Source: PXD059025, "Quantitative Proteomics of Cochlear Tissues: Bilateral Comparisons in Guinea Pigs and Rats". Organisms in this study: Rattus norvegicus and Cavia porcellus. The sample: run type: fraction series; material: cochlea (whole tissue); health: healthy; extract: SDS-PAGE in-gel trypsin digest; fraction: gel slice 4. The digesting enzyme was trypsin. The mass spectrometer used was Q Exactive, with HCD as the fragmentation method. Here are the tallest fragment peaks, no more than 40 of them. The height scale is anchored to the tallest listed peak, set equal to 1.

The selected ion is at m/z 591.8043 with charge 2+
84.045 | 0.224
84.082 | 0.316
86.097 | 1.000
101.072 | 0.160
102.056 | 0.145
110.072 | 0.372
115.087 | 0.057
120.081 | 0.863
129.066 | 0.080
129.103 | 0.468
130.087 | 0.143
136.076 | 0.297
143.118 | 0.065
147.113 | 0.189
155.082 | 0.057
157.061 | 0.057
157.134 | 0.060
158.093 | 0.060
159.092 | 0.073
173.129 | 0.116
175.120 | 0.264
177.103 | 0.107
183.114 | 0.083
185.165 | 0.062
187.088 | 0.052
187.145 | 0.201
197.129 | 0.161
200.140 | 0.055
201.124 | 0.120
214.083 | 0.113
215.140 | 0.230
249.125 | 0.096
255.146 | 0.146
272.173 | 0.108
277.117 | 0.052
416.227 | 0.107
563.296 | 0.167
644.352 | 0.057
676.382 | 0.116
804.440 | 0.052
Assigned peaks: 175.120 y(1), 272.173 y(2), 416.227 y(4), 563.296 y(5), 676.382 y(6), 804.440 y(7), 158.093 y(1)-NH3, 255.146 y(2)-NH3, 157.061 b(2)-H2O, 214.083 b(3)-H2O, 84.045 Q-NH3 immonium, 86.097 L/I immonium, 101.072 Q immonium, 120.081 F immonium
Best hit: SSGFQLFGSPR
Confidence in the match: 0.99
Mods: none | Theoretical neutral mass: 1181.5829 Da | Bond coverage: 6 of 10 | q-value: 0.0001 | From protein: Lactotransferrin (LTF, H0VHZ5) | Species: Cavia porcellus | Measured neutral mass: 1181.594 Da | Residues whose order the peaks leave open: S1-F4, G8-S9